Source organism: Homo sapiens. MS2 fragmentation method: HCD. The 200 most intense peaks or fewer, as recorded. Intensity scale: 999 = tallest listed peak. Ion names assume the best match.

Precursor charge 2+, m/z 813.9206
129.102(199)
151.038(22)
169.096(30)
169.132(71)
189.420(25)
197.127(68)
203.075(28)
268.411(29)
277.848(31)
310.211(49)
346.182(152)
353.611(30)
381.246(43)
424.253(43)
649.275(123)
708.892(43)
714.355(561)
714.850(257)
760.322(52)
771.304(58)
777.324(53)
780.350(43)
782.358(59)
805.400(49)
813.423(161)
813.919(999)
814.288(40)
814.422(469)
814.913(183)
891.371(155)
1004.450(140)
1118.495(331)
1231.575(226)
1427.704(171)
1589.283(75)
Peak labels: 346.182: y3 +NGR, 649.275: y6 +GMD, 777.324: y7 +Q, 891.371: y8 +N, 1004.450: y9 +L, 1118.495: y10 +N, 1231.575: y11 +L, 1427.704: y13 +PV, 714.355: y13++, 805.400: parent-NH3++, 813.919: parent++, 169.096: AP internal, 169.132: PV-CO internal, 197.127: PV internal, 310.211: PVL internal, 381.246: APVL internal, 424.253: PVLN internal, 814.422: parent++ M+1
Suggested sequence: KAPVLNLNQGMDNGR [99%]
Mods: none; From protein: Starch-binding domain-containing protein 1 (STBD1, O95210); Position in protein: 222-236